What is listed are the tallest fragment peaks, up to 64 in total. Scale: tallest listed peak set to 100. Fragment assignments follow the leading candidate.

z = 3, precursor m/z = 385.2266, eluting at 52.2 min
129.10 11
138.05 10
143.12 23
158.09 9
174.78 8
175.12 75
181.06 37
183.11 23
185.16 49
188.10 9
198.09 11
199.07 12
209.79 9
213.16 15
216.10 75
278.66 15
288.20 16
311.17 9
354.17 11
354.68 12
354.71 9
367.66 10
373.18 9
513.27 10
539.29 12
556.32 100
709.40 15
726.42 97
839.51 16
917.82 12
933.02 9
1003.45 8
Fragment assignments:
* 175.12 = y1 +R
* 288.20 = y2 +I
* 556.32 = y5 +NT[-18.0106]A
* 278.66 = y5(2+)
* 726.42 = y7 +GI
* 839.51 = y8 +I
* 216.10 = b2 +SQ
* 158.09 = y1-NH3
* 539.29 = y5-NH3
* 709.40 = y7-NH3
* 354.71 = y7-H2O(2+)
* 198.09 = b2-H2O
* 199.07 = b2-NH3
* 188.10 = a2
* 185.16 = int(VI-CO)
* 213.16 = int(VI)
Best hit: SQVIGINT[-18.0106]AIR (85%)
Modifications: dehydration on T8
Molecular formula: C50H88N16O15
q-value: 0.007
Protein: Putative 2-alkenal reductase (NVIE_011300, A0A060HP70)
Position in protein: 245-255
Protein's organism: Nitrososphaera viennensis
Observed mass: 1152.658 Da
Order taken from the database: S1-Q2, G5-I6, N7-A9

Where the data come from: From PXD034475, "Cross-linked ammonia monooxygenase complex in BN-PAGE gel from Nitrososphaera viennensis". The sample analysed here came from Nitrososphaera viennensis EN76. Recorded for this sample: strain: EN76; material: membrane protein complex (ammonia monooxygenase band); treatment: DSSO cross-linking; medium: freshwater medium with ammonium chloride and pyruvate, continuous culture; extract: DDM membrane extract, BN-PAGE band 7. Cleaved with trypsin. The instrument in this experiment was Q Exactive HF; ions were fragmented by HCD.